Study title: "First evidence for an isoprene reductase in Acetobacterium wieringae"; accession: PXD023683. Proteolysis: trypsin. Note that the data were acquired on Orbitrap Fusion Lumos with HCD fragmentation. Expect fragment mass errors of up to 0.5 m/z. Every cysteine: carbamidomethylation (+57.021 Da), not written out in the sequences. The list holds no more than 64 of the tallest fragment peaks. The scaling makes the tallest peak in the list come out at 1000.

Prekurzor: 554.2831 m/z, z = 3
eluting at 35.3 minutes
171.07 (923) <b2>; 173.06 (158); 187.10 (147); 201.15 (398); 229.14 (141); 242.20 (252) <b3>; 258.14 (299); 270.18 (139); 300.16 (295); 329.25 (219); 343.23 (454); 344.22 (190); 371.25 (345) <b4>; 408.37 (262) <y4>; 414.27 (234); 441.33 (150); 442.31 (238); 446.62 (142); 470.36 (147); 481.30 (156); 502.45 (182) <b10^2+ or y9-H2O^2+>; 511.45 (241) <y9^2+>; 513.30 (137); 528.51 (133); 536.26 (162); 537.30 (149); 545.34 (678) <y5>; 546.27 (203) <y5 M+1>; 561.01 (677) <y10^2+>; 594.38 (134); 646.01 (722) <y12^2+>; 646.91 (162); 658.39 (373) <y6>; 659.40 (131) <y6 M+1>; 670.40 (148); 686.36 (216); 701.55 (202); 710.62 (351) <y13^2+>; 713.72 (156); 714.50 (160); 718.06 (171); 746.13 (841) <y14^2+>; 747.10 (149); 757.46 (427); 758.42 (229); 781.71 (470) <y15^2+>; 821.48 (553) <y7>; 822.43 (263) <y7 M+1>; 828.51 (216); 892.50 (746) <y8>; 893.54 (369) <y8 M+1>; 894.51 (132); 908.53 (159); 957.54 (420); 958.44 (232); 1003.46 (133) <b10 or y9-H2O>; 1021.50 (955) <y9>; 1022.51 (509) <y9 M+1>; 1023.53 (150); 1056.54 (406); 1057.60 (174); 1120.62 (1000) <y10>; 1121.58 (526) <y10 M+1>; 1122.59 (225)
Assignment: VAAEGIVEAYIHM[Oxidation]GGK, firm, 99%
Monoisotopic mass: 1659.8290 Da; Mass error: -0.9 ppm; Bond coverage: 11 of 15